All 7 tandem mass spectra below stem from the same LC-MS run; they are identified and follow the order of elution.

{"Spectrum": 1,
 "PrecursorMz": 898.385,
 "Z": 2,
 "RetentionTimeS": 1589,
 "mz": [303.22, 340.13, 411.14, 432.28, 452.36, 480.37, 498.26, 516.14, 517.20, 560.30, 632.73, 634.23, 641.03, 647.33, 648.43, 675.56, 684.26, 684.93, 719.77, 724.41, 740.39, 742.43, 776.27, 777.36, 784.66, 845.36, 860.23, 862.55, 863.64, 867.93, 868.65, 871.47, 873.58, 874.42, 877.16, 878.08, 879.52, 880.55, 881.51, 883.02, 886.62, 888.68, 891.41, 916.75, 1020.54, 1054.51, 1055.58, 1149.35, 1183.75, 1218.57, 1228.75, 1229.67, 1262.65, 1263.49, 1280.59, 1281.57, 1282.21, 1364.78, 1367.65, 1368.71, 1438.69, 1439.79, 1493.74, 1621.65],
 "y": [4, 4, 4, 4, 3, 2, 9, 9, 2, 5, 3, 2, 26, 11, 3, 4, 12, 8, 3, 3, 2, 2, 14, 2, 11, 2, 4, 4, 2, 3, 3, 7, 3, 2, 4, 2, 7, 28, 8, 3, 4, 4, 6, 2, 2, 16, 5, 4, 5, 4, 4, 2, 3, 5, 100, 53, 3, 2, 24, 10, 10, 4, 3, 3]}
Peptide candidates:
  EVEASPEYDESQEQR - firm, 99%
Fragment annotation: 303.22 y2+ | 340.13 b3-H2O+ | 411.14 b4-H2O+ | 432.28 y3+ | 498.26 b5-H2O+ | 516.14 b5+ | 517.20 b5+ iso1 | 560.30 y4+ | 641.03 y10++ | 647.33 y5+ | 648.43 y5+ iso1 | 684.26 y11++ | 724.41 b7-H2O+ | 742.43 b7+ | 776.27 y6+ | 777.36 y6+ iso1 | 784.66 y13++ | 891.41 y7+ | 1020.54 b9+ | 1054.51 y8+ | 1055.58 y8+ iso1 | 1149.35 b10+ | 1218.57 b11-H2O+ | 1262.65 y10-H2O+ | 1263.49 y10-NH3+ | 1280.59 y10+ | 1281.57 y10+ iso1 | 1367.65 y11+ | 1368.71 y11+ iso1 | 1438.69 y12+ | 1439.79 y12+ iso1 | 1493.74 b13+ | 1621.65 b14+

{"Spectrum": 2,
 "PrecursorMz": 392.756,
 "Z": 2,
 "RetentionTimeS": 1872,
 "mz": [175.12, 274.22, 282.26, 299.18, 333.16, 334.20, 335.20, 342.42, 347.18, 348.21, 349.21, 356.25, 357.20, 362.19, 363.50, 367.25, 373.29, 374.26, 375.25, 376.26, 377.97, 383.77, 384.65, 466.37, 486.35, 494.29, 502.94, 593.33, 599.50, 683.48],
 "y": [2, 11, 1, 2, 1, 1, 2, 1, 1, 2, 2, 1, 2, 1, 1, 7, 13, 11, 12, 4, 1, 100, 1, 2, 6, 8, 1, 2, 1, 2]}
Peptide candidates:
  QGIIVVR - firm, 99%
Fragment annotation: 175.12 y1+ | 274.22 y2+ | 299.18 b3+ | 373.29 y3+ | 383.77 precursor-H2O++ | 486.35 y4+ | 494.29 b5-NH3+ | 593.33 b6-NH3+

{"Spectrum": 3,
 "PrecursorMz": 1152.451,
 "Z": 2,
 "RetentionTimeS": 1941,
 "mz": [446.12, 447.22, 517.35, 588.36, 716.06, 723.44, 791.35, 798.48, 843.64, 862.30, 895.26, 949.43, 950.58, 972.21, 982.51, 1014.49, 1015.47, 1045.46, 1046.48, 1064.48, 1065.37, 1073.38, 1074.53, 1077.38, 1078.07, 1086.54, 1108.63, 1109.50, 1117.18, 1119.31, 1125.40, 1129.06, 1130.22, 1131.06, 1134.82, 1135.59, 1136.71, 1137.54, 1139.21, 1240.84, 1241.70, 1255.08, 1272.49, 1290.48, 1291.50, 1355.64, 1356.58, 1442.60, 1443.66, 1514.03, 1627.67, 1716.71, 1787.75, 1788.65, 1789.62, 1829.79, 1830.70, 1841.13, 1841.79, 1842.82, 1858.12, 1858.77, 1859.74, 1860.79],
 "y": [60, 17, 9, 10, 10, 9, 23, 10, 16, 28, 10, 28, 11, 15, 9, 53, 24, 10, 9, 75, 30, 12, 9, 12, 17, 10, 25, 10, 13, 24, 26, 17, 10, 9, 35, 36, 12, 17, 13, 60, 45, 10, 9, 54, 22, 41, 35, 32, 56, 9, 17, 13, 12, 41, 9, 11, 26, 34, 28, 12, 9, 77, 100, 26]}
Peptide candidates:
  SEEESDGGASDPEPEAEAAPESN - good, 90%
Fragment annotation: 446.12 y4+ | 517.35 y5+ | 588.36 y6+ | 791.35 b8+ | 862.30 b9+ | 949.43 b10+ | 950.58 b10+ iso1 | 1014.49 y10+ | 1015.47 y10+ iso1 | 1064.48 b11+ | 1065.37 b11+ iso1 | 1272.49 b13-H2O+ | 1290.48 b13+ | 1291.50 b13+ iso1 | 1355.64 y13+ | 1356.58 y13+ iso1 | 1442.60 y14+ | 1627.67 y17+ | 1716.71 b17+ | 1787.75 b18+ | 1829.79 y19+ | 1858.77 b19+ | 1859.74 b19+ iso1

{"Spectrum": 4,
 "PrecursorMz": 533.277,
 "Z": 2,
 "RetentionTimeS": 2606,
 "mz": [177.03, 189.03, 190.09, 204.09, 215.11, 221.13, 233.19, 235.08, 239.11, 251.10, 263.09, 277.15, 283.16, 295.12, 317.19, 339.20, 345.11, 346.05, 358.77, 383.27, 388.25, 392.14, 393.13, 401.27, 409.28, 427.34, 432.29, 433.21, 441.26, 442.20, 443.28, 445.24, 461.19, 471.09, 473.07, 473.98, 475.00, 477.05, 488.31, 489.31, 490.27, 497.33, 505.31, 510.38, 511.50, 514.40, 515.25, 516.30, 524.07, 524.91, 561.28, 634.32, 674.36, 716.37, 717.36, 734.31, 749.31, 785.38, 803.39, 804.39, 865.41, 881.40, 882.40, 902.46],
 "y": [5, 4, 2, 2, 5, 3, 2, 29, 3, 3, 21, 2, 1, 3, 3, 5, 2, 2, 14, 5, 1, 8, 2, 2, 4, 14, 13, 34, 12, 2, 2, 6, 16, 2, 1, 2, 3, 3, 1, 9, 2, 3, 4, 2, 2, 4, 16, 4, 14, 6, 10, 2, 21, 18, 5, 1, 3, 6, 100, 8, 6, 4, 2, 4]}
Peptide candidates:
  YVEIEDIGK - firm, 99%
Fragment annotation: 204.09 y2+ | 235.08 a2+ | 263.09 b2+ | 317.19 y3+ | 392.14 b3+ | 393.13 b3+ iso1 | 432.29 y4+ | 505.31 b4+ | 524.07 precursor-H2O++ | 561.28 y5+ | 634.32 b5+ | 674.36 y6+ | 749.31 b6+ | 785.38 y7-H2O+ | 803.39 y7+ | 804.39 y7+ iso1 | 902.46 y8+

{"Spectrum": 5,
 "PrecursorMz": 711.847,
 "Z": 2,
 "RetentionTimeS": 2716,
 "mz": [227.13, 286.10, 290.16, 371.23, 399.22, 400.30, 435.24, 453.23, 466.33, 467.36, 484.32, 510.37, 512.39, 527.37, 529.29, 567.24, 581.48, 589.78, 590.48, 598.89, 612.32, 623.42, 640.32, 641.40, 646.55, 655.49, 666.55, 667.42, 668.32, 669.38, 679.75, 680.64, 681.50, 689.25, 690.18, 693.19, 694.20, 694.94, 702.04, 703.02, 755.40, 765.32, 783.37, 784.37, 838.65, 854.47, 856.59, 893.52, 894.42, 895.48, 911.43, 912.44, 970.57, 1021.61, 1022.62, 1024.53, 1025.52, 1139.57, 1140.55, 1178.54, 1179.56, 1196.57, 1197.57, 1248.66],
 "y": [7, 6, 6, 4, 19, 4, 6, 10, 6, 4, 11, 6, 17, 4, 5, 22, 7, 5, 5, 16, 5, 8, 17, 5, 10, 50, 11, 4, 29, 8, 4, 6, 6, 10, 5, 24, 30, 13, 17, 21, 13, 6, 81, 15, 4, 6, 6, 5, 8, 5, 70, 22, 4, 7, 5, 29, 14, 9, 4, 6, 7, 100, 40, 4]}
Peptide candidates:
  ILGDLQDTNYDR - firm, 99%
Fragment annotation: 227.13 b2+ | 290.16 y2+ | 371.23 a4+ | 399.22 b4+ | 400.30 b4+ iso1 | 435.24 y3-H2O+ | 453.23 y3+ | 484.32 a5+ | 512.39 b5+ | 567.24 y4+ | 598.89 y10++ | 623.42 b6-NH3+ | 640.32 b6+ | 641.40 b6+ iso1 | 646.55 y11-H2O++ | 655.49 y11++ | 668.32 y5+ | 669.38 y5+ iso1 | 703.02 precursor-H2O++ | 755.40 b7+ | 765.32 y6-H2O+ | 783.37 y6+ | 784.37 y6+ iso1 | 856.59 b8+ | 893.52 y7-H2O+ | 894.42 y7-NH3+ | 895.48 y7-NH3+ iso1 | 911.43 y7+ | 912.44 y7+ iso1 | 970.57 b9+ | 1024.53 y8+ | 1025.52 y8+ iso1 | 1139.57 y9+ | 1140.55 y9+ iso1 | 1178.54 y10-H2O+ | 1179.56 y10-NH3+ | 1196.57 y10+ | 1197.57 y10+ iso1 | 1248.66 b11+

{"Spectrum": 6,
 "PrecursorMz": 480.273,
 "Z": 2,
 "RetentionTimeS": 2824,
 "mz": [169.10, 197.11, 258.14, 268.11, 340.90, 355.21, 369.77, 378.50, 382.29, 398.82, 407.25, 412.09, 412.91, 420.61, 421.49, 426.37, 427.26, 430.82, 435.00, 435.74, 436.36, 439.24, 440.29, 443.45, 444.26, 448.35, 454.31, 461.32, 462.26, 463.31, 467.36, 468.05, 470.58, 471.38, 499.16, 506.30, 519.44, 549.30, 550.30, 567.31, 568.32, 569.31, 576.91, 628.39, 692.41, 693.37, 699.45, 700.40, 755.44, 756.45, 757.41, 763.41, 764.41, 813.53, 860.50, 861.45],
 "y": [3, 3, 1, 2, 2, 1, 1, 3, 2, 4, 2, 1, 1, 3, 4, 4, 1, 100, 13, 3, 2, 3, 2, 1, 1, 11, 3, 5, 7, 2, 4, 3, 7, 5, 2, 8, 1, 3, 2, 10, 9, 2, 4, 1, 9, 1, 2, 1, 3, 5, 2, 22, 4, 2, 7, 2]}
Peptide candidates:
  VPAWVM(+15.99)LK - firm, 99%
Fragment annotation: 169.10 a2+ | 197.11 b2+ | 382.29 y6++ | 430.82 y7++ | 454.31 b4+ | 506.30 y4+ | 692.41 y5+ | 693.37 y5+ iso1 | 763.41 y6+ | 764.41 y6+ iso1 | 860.50 y7+ | 861.45 y7+ iso1

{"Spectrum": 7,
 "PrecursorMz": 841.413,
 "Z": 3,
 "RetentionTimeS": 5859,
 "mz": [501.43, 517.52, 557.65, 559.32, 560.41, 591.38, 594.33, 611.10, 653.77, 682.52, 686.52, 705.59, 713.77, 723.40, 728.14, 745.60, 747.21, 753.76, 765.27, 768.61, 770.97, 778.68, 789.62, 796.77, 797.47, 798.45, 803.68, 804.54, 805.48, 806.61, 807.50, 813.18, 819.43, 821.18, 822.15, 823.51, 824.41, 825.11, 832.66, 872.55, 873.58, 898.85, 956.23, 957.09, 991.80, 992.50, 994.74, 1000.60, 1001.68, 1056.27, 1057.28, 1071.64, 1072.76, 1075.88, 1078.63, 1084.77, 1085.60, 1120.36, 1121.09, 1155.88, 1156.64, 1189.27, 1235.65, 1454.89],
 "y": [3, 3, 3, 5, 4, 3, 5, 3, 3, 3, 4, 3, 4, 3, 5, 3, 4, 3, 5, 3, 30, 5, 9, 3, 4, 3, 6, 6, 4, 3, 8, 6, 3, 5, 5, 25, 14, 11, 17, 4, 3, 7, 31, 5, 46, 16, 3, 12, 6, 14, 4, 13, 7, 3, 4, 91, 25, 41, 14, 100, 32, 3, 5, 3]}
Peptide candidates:
  LVAAGEADFAATVASDVFAHFEGAR - firm, 99%
Fragment annotation: 559.32 b12++ | 594.33 b7-H2O+ | 653.77 y12++ | 770.97 y23+++ | 789.62 y15++ | 825.11 y16++ | 956.23 y18++ | 991.80 y19++ | 1056.27 y20++ | 1084.77 y21++ | 1120.36 y22++ | 1155.88 y23++ | 1235.65 y11+

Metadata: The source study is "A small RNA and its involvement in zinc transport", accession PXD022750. The analysed material came from Haloferax volcanii. The study characterises the small RNA s479 of the halophilic archaeon Haloferax volcanii by comparing a s479 deletion strain with the wild type. Triplicate cultures of each strain were split into cytosolic and membrane fractions, and each fraction was analysed by label-free GeLC-MS/MS to find proteins under s479 control. Recorded for this sample: strain: H66; genotype: wild type; material: cells; extract: cytosolic fraction; medium: Hv-Ca medium with uracil; time: exponential phase (OD650 0.6-0.74). Cleaved with trypsin. Instrument and fragmentation method: LTQ Orbitrap Velos, CID. Fragment tolerance: 0.5 m/z.